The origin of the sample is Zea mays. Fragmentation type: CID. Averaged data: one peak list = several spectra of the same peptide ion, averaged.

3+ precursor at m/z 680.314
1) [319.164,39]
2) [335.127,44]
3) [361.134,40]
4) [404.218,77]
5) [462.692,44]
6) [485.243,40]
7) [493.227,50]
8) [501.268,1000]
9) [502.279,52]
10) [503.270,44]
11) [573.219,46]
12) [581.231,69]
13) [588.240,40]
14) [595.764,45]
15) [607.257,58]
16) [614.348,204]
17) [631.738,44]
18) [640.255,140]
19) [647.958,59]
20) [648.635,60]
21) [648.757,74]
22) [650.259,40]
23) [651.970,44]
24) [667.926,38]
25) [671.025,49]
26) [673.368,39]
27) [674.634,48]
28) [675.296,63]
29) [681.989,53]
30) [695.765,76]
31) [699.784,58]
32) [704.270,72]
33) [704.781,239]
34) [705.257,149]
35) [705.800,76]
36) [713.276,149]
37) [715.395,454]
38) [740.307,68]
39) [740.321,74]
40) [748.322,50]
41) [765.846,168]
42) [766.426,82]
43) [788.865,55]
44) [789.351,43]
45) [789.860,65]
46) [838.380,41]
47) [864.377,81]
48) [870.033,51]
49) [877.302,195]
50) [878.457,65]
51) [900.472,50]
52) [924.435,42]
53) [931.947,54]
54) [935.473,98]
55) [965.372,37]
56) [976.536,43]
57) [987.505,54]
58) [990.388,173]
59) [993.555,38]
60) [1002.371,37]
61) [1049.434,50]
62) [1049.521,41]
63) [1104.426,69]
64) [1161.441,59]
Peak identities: y4 (404.22), y5 (501.27), y6 (614.35), y7 (715.40), y8 (878.46), y9 (935.47), y10 (1049.52), b5 (588.24), b7 (877.30), b8 (990.39), b9 (1104.43), b10 (1161.44), b10 2+ (581.23), b12 2+ (713.28), b12-H2O 2+ (704.27), precursor-NH3 3+ (674.63), internal NGY (335.13), y5 iso1 (502.28)
Top candidate: FSTHDC(cam)EINGYTIPAGTR
Certainty: 99%
Calculated mass: 2037.9214 Da
Matched intensity: 50%
Bond coverage: 9 of 17
Source protein: 3-hydroxyindolin-2-one monooxygenase (CYP71C1, Q43250)
Taxon: Zea mays
Residues the ladder does not order: F1-D5, C6-E7, A15-R18